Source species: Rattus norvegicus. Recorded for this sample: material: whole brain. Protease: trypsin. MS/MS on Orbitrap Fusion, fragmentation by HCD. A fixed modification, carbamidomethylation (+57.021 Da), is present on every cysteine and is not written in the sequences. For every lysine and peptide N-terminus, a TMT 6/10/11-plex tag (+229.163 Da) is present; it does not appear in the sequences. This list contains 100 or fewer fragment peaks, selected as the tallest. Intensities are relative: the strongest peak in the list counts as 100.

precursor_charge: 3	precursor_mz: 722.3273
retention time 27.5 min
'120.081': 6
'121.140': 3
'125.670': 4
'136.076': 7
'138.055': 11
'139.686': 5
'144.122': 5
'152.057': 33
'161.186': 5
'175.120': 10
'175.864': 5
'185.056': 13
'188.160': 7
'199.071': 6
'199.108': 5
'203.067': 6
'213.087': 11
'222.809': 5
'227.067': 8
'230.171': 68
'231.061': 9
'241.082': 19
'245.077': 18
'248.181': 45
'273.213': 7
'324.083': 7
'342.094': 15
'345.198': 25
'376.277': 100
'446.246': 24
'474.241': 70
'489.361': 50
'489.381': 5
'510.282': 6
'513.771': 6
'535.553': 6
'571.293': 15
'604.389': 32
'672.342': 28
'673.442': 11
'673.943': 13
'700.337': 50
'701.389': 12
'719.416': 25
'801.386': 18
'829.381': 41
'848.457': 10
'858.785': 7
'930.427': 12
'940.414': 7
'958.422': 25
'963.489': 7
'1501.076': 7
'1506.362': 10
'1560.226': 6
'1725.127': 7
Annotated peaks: 203.067 internal DD-CO | 227.067 internal ED-H2O | 230.171 whole tag | 231.061 internal DD | 245.077 internal ED | 345.198 b1+ | 376.277 y1+ | 446.246 a2+ | 474.241 b2+ | 489.361 y2+ | 571.293 b3+ | 604.389 y3+ | 672.342 a4+ | 700.337 b4+ | 719.416 y4+ | 801.386 a5+ | 829.381 b5+ | 848.457 y5+ | 930.427 a6+ | 940.414 b6-H2O+ | 958.422 b6+ | 963.489 y6+
Best match: DEPEEEEDDEDDLK 0.99
Modifications: only the fixed ones
Molecular formula: C83[13C]8H139N17[15N]2O41
Matched intensity: 66%
Bond coverage: 12 of 13
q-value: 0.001
Observed mass: 2163.960 Da
Stretches of unproven order: E7-D8